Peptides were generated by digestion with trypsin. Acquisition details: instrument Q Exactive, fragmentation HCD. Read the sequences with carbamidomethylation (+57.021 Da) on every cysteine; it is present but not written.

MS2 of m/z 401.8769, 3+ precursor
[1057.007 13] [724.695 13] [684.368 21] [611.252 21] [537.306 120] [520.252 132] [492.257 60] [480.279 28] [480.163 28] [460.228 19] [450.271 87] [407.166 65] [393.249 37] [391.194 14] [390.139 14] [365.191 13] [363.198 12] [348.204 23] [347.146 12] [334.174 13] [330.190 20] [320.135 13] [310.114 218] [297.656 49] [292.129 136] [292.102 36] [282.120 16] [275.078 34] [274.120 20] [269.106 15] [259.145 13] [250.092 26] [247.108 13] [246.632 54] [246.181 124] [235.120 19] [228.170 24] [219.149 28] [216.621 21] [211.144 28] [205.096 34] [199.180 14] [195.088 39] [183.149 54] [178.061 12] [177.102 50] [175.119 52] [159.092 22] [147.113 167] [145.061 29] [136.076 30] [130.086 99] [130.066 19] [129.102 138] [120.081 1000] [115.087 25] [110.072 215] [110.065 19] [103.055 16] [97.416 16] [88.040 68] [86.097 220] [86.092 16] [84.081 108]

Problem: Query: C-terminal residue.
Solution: K (lysine).

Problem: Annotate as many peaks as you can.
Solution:
120.081,Imm-F
86.097,Imm-L/I
310.114,b3
110.072,Imm-H
147.113,y1
129.102,y1-18
292.129,int(FSG)
520.252,b5
246.181,y2
537.306,y5
84.081,Imm-K-17
130.086,y1-17
450.271,y4
88.040,a1
407.166,b4
492.257,a5
183.149,int(PL-28)
177.102,int(GF-28)
195.088,int(GH)
393.249,y3
292.102,b3-18
205.096,int(GF)
145.061,a2
211.144,int(PL)
228.170,y2-18
348.204,int(HPL)
684.368,y6
274.120,int(FSG-18)
235.120,int(HP)
282.120,a3
334.174,y6-17^2+

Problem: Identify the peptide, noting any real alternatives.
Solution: DGHPLFSGFVK (99%)

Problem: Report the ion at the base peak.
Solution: The ion Imm-F gives the peak at m/z 120.081; it corresponds to the immonium ion of phenylalanine.

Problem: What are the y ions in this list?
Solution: y1, y2, y3, y4, y5 and y6.

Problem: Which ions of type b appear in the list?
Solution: b3, b4 and b5.